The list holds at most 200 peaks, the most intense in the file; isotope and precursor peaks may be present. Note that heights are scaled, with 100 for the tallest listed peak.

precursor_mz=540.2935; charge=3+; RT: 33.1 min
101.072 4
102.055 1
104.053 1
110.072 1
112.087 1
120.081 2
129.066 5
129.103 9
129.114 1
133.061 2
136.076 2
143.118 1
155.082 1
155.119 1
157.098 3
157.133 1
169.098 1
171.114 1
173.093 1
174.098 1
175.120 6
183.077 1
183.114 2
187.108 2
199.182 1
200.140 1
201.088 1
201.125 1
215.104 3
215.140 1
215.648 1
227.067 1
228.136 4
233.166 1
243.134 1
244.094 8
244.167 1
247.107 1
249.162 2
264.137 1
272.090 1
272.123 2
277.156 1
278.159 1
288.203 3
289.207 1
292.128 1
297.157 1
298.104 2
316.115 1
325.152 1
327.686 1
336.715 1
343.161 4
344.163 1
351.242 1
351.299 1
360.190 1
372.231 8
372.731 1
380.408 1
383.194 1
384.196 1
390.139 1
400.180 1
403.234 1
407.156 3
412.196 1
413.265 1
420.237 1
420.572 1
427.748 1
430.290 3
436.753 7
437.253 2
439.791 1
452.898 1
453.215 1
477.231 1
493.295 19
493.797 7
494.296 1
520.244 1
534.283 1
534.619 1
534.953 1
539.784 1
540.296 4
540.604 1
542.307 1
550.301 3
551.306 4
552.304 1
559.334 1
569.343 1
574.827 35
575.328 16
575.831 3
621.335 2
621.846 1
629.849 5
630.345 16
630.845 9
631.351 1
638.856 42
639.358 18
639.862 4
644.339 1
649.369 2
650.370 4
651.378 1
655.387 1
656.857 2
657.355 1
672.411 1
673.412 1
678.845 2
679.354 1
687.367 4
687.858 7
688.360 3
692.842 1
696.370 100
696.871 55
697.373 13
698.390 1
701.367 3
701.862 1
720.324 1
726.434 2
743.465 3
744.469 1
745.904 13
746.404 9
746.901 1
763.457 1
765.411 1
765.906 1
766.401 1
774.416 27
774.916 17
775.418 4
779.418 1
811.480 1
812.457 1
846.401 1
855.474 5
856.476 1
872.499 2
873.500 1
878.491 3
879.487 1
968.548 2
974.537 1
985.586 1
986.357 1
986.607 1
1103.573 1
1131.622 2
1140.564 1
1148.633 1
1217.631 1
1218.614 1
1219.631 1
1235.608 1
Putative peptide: AGVDQYIEALEVRR
Confidence: 99%
Mods: none | Formula: C70H115N21O23 | Calculated monoisotopic mass: 1617.8475 Da | Intensity explained: 86% | Protein match: Periplasmic [NiFe] hydrogenase large subunit (hysA, Q72AS3) | Position in protein: 157-170 | Order taken from the database: V12-R13
Peaks accounted for: 175.120 [y(1)]; 430.290 [y(3)]; 215.648 [y(3) 2+]; 559.334 [y(4)]; 672.411 [y(5)]; 336.715 [y(5) 2+]; 372.231 [y(6) 2+]; 872.499 [y(7)]; 436.753 [y(7) 2+]; 985.586 [y(8)]; 493.295 [y(8) 2+]; 574.827 [y(9) 2+]; 638.856 [y(10) 2+]; 696.370 [y(11) 2+]; 745.904 [y(12) 2+]; 774.416 [y(13) 2+]; 129.066 [b(2)]; 228.136 [b(3)]; 343.161 [b(4)]; 413.265 [y(3)-NH3]; 542.307 [y(4)-NH3]; 655.387 [y(5)-NH3]; 726.434 [y(6)-NH3]; 855.474 [y(7)-NH3]; 427.748 [y(7)-H2O 2+]; 968.548 [y(8)-NH3]; 1131.622 [y(9)-NH3]; 629.849 [y(10)-H2O 2+]; 630.345 [y(10)-NH3 2+]; 687.367 [y(11)-H2O 2+]; 687.858 [y(11)-NH3 2+]; 765.411 [y(13)-H2O 2+]; 325.152 [b(4)-H2O]; 453.215 [b(5)-H2O]; 101.072 [a(2)]; 200.140 [a(3)]; 534.283 [precursor-H2O 3+]; 540.296 [precursor 3+]; 129.103 [internal GV-CO]; 157.098 [internal GV]; 187.108 [internal VD-CO]; 215.104 [internal VD]; 215.140 [internal IE-CO]; 243.134 [internal IE]; 244.094 [internal DQ]; 249.162 [internal YI-CO]; 264.137 [internal QY-CO]; 272.123 [internal GVD]; 277.156 [internal YI]; 292.128 [internal QY]; 407.156 [internal DQY]; 520.244 [internal DQYI]; 102.055 [immonium E]; 112.087 [immonium R-NH3]; 129.114 [immonium R]; 136.076 [immonium Y]; 344.163 [b(4) isotope]; 372.731 [y(6) 2+ isotope]; 437.253 [y(7) 2+ isotope]; 493.797 [y(8) 2+ isotope]; 494.296 [y(8) 2+ 2nd isotope]; 534.619 [precursor-H2O 3+ isotope]; 534.953 [precursor-H2O 3+ 2nd isotope]; 575.328 [y(9) 2+ isotope]; 575.831 [y(9) 2+ 2nd isotope]; 630.845 [y(10)-NH3 2+ isotope]; 631.351 [y(10)-NH3 2+ 2nd isotope]; 639.358 [y(10) 2+ isotope]; 639.862 [y(10) 2+ 2nd isotope]; 673.412 [y(5) isotope]; 688.360 [y(11)-NH3 2+ isotope]; 696.871 [y(11) 2+ isotope]; 697.373 [y(11) 2+ 2nd isotope]; 746.404 [y(12) 2+ isotope]; 746.901 [y(12) 2+ 2nd isotope]; 774.916 [y(13) 2+ isotope]; 775.418 [y(13) 2+ 2nd isotope]; 856.476 [y(7)-NH3 isotope]; 873.500 [y(7) isotope]
Probable second peptide in the scan: EADLVFDLR, charge 2, m/z 539.29; its peaks: 201.088 [b(2)]; 288.203 [y(2)]; 316.115 [b(3)]; 403.234 [y(3)]; 550.301 [y(4)]; 649.369 [y(5)]

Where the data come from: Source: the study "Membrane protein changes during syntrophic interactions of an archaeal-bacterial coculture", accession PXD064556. Organisms in this study: Nitratidesulfovibrio vulgaris str. Hildenborough and Methanococcus maripaludis S2. Sample conditions: material: whole cells; medium: CCMA medium, anaerobic, 37 °C; time: stationary phase. Proteins were subjected to digestion with trypsin. Which instrument and fragmentation? Orbitrap Exploris 480 and HCD.